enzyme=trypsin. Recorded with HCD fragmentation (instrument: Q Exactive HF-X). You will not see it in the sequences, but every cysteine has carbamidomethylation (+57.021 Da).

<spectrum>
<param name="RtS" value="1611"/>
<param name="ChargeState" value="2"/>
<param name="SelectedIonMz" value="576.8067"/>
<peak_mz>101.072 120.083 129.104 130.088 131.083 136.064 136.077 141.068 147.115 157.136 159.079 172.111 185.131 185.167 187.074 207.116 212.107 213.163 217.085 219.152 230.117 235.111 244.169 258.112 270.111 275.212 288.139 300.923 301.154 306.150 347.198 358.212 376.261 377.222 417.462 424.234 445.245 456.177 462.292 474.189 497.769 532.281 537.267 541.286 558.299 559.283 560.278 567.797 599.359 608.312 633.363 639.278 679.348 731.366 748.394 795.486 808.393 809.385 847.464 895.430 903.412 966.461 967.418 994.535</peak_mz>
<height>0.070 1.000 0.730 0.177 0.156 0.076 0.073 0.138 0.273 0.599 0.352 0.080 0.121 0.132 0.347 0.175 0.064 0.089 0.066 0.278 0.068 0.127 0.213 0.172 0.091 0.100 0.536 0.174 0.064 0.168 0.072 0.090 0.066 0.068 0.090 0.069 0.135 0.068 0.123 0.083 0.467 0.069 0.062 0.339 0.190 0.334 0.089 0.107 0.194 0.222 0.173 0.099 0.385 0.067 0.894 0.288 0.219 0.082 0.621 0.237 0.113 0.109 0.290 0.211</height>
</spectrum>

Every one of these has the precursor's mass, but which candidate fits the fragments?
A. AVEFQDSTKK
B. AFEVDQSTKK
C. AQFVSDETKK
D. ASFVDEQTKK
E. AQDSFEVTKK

D
Series b and y, matched ions: 4 for A, 4 for B, 4 for C, 12 for D and 4 for E.

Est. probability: 99%
Matched peaks: 101.072 imm(Q), 120.083 imm(F), 129.104 y1-H2O, 130.088 y1-NH3, 131.083 a2, 141.068 b2-H2O, 147.115 y1, 159.079 b2, 207.116 internal SF-CO, 212.107 internal QT-H2O, 230.117 internal QT, 235.111 internal SF, 258.112 internal EQ, 275.212 y2, 288.139 b3-H2O, 306.150 b3, 358.212 internal QTK, 376.261 y3, 424.234 y7^2, 474.189 internal DEQT, 497.769 y8^2, 532.281 y9-H2O^2, 541.286 y9^2, 567.797 precursor-H2O^2, 633.363 y5, 731.366 y6-NH3, 748.394 y6, 847.464 y7, 994.535 y8